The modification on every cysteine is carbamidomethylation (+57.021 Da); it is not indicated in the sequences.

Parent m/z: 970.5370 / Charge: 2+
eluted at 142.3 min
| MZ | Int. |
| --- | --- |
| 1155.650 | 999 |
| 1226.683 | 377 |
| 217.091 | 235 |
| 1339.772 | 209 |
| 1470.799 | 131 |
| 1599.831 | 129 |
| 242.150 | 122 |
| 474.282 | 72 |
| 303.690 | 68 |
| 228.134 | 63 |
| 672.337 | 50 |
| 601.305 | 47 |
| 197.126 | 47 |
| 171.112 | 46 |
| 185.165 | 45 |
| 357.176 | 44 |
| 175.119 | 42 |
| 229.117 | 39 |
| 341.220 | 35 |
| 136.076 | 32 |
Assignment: IGAVEMLAPALLTADLWR (near certain)
Monoisotopic mass: 1939.0601 Da
Precursor mass error: -0.3 ppm
Intensity explained: 79%
Bonds covered: 9 of 17
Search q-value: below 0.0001
Source protein: Proline--tRNA ligase (proS, Q8DSJ9)
Protein's organism: Streptococcus mutans
Measured neutral mass: 1939.059 Da
Fragment matches: 175.119 is y1 +R | 474.282 is y3 +LW | 1155.650 is y10 | 1226.683 is y11 +A | 1339.772 is y12 +L | 1470.799 is y13 +M | 171.112 is b2 +IG | 242.150 is b3 +A | 341.220 is b4 +V | 601.305 is b6 +EM | 228.134 is internal-GAV | 229.117 is internal-VE | 357.176 is internal-GAVE

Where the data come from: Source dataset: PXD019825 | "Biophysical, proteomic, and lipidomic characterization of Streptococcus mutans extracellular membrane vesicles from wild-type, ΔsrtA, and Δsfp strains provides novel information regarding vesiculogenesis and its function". Sample: Streptococcus mutans serotype C. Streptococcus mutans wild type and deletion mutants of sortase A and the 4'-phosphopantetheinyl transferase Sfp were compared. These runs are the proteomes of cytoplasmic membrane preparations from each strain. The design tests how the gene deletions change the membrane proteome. Sample details: material: cytoplasmic membrane; medium: Terleckyj defined medium; genotype: wild type. Enzyme used for proteolysis: trypsin. What were the spectra measured on? Q Exactive HF.